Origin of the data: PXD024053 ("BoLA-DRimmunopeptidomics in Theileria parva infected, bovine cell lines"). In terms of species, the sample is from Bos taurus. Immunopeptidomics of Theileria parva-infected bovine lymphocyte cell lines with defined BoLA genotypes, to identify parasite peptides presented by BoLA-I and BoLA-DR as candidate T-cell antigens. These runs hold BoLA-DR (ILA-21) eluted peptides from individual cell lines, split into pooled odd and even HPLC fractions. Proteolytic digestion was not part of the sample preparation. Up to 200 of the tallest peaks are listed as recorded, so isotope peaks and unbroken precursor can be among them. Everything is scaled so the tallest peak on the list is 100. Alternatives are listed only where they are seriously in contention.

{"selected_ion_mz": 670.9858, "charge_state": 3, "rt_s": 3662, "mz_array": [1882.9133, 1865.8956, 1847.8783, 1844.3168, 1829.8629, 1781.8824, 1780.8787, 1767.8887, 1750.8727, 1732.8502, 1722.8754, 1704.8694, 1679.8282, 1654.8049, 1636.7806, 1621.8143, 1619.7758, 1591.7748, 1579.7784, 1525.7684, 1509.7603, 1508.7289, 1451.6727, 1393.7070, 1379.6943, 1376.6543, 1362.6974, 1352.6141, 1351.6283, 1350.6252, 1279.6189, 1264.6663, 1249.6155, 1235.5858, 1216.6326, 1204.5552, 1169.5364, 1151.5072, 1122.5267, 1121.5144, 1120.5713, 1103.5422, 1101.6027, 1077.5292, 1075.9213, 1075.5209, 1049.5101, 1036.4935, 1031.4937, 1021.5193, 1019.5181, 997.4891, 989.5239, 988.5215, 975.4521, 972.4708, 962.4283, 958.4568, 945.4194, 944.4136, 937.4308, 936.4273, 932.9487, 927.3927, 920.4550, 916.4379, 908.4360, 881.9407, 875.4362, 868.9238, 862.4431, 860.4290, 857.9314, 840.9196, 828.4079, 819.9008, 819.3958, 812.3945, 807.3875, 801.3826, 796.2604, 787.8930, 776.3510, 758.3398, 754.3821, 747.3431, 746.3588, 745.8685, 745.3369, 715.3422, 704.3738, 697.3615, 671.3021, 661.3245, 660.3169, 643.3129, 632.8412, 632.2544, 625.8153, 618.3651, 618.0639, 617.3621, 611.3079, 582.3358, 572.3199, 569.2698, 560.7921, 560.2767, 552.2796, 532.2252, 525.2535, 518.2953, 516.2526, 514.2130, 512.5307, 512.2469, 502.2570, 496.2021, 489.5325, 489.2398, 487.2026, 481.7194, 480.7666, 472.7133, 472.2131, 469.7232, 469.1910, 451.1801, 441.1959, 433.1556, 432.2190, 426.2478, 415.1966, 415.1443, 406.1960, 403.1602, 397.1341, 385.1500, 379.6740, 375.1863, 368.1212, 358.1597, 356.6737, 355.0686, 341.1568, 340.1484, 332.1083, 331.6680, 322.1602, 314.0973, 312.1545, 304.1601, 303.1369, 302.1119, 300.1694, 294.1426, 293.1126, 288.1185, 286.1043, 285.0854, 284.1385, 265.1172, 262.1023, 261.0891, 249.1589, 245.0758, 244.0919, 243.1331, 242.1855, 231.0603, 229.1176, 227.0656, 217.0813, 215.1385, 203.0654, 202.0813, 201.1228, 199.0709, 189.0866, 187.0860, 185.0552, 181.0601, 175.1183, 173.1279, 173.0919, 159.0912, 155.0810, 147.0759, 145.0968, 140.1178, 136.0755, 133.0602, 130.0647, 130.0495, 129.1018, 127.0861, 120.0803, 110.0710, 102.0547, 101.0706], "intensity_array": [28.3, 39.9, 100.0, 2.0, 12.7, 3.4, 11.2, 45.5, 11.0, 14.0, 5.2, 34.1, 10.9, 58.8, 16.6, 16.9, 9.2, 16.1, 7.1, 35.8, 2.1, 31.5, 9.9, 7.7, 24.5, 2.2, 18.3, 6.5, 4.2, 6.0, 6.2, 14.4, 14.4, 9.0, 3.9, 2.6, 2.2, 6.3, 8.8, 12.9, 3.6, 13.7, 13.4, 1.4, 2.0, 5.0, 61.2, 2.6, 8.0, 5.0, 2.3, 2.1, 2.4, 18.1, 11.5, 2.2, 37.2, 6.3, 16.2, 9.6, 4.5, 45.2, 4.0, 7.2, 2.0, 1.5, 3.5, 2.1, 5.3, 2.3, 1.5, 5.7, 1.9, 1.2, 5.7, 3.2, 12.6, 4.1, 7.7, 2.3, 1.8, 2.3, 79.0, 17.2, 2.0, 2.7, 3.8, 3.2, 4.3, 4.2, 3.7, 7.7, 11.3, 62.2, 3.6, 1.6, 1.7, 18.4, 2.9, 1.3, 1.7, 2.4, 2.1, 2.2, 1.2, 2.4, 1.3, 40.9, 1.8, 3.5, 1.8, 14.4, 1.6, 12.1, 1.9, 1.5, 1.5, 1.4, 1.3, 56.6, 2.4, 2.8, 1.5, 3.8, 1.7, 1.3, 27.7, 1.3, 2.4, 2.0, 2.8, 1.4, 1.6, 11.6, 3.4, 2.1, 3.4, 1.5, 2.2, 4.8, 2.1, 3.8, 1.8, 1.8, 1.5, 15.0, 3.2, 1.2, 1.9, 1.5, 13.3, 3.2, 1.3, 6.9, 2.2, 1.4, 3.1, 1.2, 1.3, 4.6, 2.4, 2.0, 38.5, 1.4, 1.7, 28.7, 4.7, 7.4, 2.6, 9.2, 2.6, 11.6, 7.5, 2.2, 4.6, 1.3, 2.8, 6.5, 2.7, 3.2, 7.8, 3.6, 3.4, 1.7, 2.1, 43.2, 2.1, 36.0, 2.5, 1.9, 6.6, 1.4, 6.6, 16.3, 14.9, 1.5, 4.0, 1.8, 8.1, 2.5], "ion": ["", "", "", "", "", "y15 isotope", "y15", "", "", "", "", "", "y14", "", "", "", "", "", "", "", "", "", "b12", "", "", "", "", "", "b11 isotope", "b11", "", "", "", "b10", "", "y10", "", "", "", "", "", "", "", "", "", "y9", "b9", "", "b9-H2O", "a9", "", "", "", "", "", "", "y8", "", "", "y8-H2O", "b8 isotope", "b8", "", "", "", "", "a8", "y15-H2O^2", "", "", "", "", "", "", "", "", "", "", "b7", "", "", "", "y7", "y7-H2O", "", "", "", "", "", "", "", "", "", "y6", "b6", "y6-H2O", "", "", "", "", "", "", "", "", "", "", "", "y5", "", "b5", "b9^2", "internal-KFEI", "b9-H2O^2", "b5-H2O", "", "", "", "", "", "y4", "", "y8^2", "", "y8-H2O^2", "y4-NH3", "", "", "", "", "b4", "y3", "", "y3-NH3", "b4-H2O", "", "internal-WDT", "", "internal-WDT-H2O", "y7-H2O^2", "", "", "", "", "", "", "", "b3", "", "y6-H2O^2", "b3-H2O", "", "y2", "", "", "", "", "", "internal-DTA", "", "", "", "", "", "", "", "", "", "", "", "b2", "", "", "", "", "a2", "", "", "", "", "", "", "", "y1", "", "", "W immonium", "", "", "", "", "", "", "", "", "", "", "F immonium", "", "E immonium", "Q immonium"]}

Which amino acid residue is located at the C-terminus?
Arginine, i.e. R.

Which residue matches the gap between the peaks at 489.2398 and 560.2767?
A gap of 71.0369 fits alanine (A), residue mass 71.0371.

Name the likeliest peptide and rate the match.
DDTTVKFEIWDTAGQER - high

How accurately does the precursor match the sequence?
Theoretical m/z = 670.9850, thus error = +1.3 ppm.